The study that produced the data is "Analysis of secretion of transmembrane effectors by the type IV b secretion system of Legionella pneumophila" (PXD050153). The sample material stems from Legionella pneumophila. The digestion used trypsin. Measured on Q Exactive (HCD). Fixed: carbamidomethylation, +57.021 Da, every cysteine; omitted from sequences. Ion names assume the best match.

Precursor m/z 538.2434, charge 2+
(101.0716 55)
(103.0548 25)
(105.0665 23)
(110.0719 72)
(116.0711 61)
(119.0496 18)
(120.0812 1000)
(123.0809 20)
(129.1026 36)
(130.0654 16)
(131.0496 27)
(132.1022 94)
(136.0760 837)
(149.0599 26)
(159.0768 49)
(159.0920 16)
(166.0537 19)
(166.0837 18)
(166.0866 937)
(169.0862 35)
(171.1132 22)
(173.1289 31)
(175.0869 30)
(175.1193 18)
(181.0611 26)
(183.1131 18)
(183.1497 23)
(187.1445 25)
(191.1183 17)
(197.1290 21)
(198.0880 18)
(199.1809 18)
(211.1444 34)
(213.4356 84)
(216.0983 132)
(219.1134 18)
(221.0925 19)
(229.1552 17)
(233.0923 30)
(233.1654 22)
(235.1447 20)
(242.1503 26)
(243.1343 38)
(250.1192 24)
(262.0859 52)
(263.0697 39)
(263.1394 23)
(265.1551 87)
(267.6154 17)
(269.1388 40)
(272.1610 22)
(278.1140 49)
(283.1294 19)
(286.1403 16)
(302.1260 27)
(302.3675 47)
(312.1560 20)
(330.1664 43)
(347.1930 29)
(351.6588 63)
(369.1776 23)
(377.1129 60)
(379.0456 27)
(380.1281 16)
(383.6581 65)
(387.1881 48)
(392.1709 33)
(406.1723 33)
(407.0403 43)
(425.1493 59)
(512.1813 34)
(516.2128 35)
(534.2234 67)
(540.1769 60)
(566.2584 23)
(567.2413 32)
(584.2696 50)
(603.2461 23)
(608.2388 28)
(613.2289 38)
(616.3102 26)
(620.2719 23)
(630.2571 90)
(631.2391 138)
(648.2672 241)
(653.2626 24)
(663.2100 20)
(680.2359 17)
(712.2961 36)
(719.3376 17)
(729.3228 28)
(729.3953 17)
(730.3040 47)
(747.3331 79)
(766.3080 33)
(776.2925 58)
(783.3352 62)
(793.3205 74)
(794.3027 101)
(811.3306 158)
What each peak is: Imm-F (120.0812) | Imm-Y (136.0760) | b2 (159.0768) | y1 (166.0866) | int GL (171.1132) | int YV-CO (235.1447) | int NY-CO (250.1192) | int M[Oxidation]N (262.0859) | int DM[Oxidation] (263.0697) | int YV (263.1394) | y2 (265.1551) | b3 (272.1610) | int NY (278.1140) | int GLD (286.1403) | b4-H2O (369.1776) | int DM[Oxidation]N (377.1129) | b4 (387.1881) | int M[Oxidation]NY (425.1493) | b5-H2O (516.2128) | b5 (534.2234) | int DM[Oxidation]NY (540.1769) | b6-CH4SO (584.2696) | a6 (620.2719) | b6-H2O (630.2571) | b6-NH3 (631.2391) | b6 (648.2672) | b7-CH4SO (747.3331) | a7 (783.3352) | b7-H2O (793.3205) | b7-NH3 (794.3027) | b7 (811.3306)
Candidates, best first:
1) TGLDM[Oxidation]NYVF	99%
Intensity explained: 67%
Cleavages seen: 7 of 8